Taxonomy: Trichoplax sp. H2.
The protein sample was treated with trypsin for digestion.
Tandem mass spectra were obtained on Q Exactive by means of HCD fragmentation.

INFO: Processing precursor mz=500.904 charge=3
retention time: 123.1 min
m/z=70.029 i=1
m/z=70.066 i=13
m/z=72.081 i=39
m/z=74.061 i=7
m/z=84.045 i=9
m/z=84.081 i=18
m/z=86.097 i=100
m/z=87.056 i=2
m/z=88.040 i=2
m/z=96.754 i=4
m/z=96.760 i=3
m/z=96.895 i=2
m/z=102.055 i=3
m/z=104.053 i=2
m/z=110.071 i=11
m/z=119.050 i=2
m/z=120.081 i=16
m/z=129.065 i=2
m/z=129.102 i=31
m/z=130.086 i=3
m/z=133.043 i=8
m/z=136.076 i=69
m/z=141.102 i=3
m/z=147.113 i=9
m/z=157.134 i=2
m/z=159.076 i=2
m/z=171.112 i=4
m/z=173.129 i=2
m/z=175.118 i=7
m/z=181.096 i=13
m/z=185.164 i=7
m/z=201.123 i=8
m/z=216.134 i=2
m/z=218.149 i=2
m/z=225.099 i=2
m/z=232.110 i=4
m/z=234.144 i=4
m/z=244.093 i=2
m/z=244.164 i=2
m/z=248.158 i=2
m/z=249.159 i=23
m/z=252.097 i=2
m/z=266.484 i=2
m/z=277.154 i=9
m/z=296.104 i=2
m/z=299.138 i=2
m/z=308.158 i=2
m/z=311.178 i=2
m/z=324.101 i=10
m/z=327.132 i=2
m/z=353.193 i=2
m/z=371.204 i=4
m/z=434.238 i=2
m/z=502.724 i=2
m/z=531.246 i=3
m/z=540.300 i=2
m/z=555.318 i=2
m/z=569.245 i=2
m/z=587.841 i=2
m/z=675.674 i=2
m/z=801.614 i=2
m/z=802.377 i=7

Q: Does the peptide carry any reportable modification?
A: Yes, report carbamidomethylation on C4 and carbamidomethylation on C7.

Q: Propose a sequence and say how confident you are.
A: LYYC[+57.0215]VSC[+57.0215]AIHSK (99%)

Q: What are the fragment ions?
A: 86.10 Imm-L/I, 136.08 Imm-Y, 72.08 Imm-V, 129.10 y1-18, 249.16 a2, 84.08 Imm-K-17, 110.07 Imm-H, 324.10 internal YC[+57.0215], 277.15 b2, 147.11 y1, 133.04 Imm-C(cam), 74.06 y1^2, 802.38 y7, 371.20 y3, 234.14 y2, 531.25 y9^2, 130.09 y1-17, 555.32 y5, 299.14 internal YY-28, 327.13 internal YY, 225.10 internal HS, 353.19 y3-18, 296.10 internal YC[+57.0215]-28, 216.13 y2-18

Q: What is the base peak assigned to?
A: The m/z 86.097 peak is Imm-L/I, meaning the immonium ion of leucine or isoleucine.